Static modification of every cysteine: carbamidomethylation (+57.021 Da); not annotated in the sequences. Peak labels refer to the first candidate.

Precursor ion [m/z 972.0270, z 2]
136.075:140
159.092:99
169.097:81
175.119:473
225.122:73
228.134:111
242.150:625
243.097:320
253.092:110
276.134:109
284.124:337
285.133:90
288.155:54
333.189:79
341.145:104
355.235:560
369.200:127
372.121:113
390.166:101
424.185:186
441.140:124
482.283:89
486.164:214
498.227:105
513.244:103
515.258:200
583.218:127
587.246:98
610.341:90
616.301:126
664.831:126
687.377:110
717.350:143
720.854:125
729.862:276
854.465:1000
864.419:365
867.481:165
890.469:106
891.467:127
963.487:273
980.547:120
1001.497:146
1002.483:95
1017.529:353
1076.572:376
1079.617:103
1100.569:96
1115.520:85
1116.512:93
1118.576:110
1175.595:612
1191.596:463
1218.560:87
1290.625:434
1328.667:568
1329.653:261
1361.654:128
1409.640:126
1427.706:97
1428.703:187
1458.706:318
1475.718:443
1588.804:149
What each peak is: 175.119 [y_1 +R], 515.258 [y_4 +PQD], 616.301 [y_5 +T], 717.350 [y_6 +T], 864.419 [y_7 +F], 963.487 [y_8 +V], 1076.572 [y_9 +L], 1191.596 [y_10 +D], 1328.667 [y_11 +H], 664.831 [y_11++], 1475.718 [y_12 +F], 1588.804 [y_13 +L], 242.150 [b_2 +LQ], 355.235 [b_3 +L], 867.481 [b_7], 980.547 [b_8 +L], 1079.617 [b_9 +V], 498.227 [y_4-NH3], 1458.706 [y_12-NH3], 729.862 [y_12-NH3++], 225.122 [b_2-NH3], 253.092 [int(HD)], 285.133 [int(FH)], 341.145 [int(PQD)], 513.244 [int(LFHD)]
Peptide: LQLLFHDLVFTTPQDR, probability 0.99
Modified residues: none; Elemental formula: C90H139N23O25; Calculated mass: 1942.0312 Da; Precursor error: +4.2 ppm; Intensity explained: 48%; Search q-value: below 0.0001; Protein match: Myosin motor domain-containing protein (DPMN_000729, A0A9D4MHX9); Protein's organism: Dreissena polymorpha

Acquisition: Origin (species): Dreissena polymorpha. The digest was prepared with trypsin. Tandem mass spectra were obtained on Q Exactive.